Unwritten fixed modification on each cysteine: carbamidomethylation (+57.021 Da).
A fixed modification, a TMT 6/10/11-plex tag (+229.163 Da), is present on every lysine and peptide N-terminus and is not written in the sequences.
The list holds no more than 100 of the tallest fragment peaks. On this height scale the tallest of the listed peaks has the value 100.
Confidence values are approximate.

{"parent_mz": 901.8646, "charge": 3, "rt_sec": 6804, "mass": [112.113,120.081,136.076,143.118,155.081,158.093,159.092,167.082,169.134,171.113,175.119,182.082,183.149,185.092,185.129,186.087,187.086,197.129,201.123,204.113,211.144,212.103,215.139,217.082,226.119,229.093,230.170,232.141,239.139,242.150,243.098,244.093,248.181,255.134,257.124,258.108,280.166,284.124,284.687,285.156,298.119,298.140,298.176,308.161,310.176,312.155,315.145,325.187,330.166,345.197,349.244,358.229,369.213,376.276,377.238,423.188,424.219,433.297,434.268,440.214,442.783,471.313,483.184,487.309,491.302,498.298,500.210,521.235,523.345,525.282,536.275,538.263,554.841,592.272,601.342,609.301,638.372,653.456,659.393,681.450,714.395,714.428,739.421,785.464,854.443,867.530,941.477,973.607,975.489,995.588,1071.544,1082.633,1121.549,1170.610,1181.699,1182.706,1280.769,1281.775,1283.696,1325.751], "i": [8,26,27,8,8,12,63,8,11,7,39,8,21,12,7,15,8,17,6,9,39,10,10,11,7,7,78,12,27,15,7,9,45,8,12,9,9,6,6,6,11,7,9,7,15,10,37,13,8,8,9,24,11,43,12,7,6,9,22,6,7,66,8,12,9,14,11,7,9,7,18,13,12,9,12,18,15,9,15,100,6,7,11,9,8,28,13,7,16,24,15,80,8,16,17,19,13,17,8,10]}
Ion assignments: 175.119 -> y1, 232.141 -> y2, 601.342 -> y6, 714.428 -> y7, 785.464 -> y8, 1082.633 -> y11, 1181.699 -> y12, 1280.769 -> y13, 358.229 -> b1, 471.313 -> b2, 681.450 -> b4, 867.530 -> b5, 995.588 -> b6, 158.093 -> y1-NH3, 739.421 -> y15-NH3^2, 653.456 -> a4, 242.150 -> int(ALG), 257.124 -> int(GQA), 280.166 -> int(PSL-H2O), 298.176 -> int(PSL), 312.155 -> int(LTD-H2O), 330.166 -> int(LTD), 369.213 -> int(PSLA), 525.282 -> int(PIWQ), 159.092 -> imm. W, 230.170 -> intact tag, 1182.706 -> y12 isotope, 1281.775 -> y13 isotope
Putative IDs:
  QIPIWQLTDVVVPSLALGQAIGR (99%)
PTMs: only the fixed ones
Formula: C122[13C]4H208N31[15N]O33
Explained intensity: 44%
Cleavages seen: 13 of 22
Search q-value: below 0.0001
Organism: Synechococcus elongatus
Observed mass: 2702.572 Da
Order not fixed by the main ion series: P3-I4, L7-V10, P13-L15, G18-I21

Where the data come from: The sample analysed here came from Synechococcus elongatus PCC 7942 = FACHB-805. Proteomic analysis of a Synechococcus elongatus PCC 7942 strain engineered for inducible sucrose secretion, to see how sucrose export changes the proteome. Samples were TMT-labelled and pooled, so the single run holds several conditions mixed together. Recorded for this sample: strain: PCC 7942. Digestion was done with trypsin. Measured on Q Exactive HF.